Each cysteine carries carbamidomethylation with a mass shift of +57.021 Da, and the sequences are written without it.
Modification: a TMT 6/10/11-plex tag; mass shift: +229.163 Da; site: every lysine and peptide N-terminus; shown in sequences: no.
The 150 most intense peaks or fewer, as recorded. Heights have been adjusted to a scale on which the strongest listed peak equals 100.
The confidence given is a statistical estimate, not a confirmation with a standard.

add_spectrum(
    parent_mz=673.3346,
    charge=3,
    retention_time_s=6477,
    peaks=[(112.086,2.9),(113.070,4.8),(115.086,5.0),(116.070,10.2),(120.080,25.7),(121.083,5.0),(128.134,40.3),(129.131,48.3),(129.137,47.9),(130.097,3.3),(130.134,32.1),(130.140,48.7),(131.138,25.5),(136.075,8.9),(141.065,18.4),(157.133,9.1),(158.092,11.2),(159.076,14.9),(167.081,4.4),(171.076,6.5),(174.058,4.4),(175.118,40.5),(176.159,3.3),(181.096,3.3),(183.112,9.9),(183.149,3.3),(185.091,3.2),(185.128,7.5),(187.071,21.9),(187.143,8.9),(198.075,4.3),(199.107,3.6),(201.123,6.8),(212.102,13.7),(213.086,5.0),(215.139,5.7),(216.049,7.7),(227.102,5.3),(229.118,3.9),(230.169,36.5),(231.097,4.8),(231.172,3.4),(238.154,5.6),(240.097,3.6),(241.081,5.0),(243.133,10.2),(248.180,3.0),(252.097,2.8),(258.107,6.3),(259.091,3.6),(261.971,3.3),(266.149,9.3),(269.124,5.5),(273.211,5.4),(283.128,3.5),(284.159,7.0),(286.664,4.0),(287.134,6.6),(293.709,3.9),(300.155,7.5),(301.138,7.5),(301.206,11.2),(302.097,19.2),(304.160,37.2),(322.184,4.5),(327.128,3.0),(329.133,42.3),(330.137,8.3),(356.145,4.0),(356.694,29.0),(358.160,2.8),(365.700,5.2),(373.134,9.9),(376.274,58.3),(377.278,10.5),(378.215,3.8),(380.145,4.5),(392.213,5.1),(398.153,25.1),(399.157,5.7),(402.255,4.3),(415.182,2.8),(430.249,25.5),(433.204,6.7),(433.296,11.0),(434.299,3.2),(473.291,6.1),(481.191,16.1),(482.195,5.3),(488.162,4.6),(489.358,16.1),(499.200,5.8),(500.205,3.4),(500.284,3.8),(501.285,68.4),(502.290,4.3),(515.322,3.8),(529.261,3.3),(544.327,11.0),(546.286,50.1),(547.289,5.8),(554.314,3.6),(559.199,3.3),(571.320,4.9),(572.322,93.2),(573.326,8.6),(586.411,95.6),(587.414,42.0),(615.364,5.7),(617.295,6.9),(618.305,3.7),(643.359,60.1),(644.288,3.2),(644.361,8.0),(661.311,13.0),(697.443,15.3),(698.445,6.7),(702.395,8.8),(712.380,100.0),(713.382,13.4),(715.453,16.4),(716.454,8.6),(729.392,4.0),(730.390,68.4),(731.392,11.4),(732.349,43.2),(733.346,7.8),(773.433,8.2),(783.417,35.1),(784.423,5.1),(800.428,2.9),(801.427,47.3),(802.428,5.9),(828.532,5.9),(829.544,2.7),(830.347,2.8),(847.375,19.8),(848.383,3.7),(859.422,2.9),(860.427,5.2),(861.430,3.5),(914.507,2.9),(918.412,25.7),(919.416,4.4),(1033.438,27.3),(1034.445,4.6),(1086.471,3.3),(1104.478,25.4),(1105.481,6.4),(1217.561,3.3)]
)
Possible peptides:
#1 AEAAASALADADADLEER (99%)
Modifications: only the fixed ones; Elemental formula: C80[13C]4H137N22[15N]O34; Calculated monoisotopic mass: 2016.9803 Da; Matched intensity: 66%; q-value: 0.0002; Taxon: Homo sapiens; Precursor neutral mass: 2016.982 Da; Residues the ladder does not order: none
Peak annotations:
imm. R-17	112.09
tag reporter	128.13
tag reporter	129.13
tag reporter	129.14
tag reporter	130.13
tag reporter	130.14
tag reporter	131.14
internal-AS-18	141.07
internal-AL-28	157.13
y1-17	158.09
internal-AS	159.08
y1	175.12
internal-AL	185.13
internal-AD	187.07
internal-DL-28	201.12
internal-LE-28	215.14
internal-DL	229.12
tag ion	230.17
internal-EE-28	231.10
tag ion 13C	231.17
internal-EE-18	241.08
internal-LE	243.13
internal-ADA	258.11
internal-EE	259.09
a1	273.21
y2-17	287.13
internal-LAD	300.16
b1	301.21
internal-DAD	302.10
y2	304.16
internal-DLE	358.16
internal-ADAD	373.13
a2	402.26
y7-18(2+)	415.18
b2	430.25
y3	433.20
a3	473.29
b3	501.29
b3 13C	502.29
y4-17	529.26
a4	544.33
y4	546.29
y4 13C	547.29
b4-18	554.31
b4	572.32
b4 13C	573.33
a5	615.36
b5	643.36
y5-17	644.29
b5 13C	644.36
y5	661.31
a6	702.40
b6-18	712.38
b6-18 13C	713.38
b6	730.39
b6 13C	731.39
y6	732.35
y6 13C	733.35
a7	773.43
b7-18	783.42
b7-18 13C	784.42
b7	801.43
b7 13C	802.43
y7-17	830.35
y7	847.38
y7 13C	848.38
b8	914.51
y8	918.41
y8 13C	919.42
y9	1033.44
y9 13C	1034.45
y10-18	1086.47
y10	1104.48
y10 13C	1105.48
y11	1217.56

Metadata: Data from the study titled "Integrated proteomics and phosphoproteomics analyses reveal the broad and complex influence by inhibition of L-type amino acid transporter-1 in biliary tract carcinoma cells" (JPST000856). Derived from Homo sapiens. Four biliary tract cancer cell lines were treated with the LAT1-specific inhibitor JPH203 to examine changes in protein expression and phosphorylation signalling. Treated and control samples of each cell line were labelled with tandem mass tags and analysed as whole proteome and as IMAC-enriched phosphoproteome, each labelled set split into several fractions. The sample: strain: KKU-100; material: biliary tract cancer cells; extract: whole proteome. Protease for the digest: trypsin. Instrument: Q Exactive.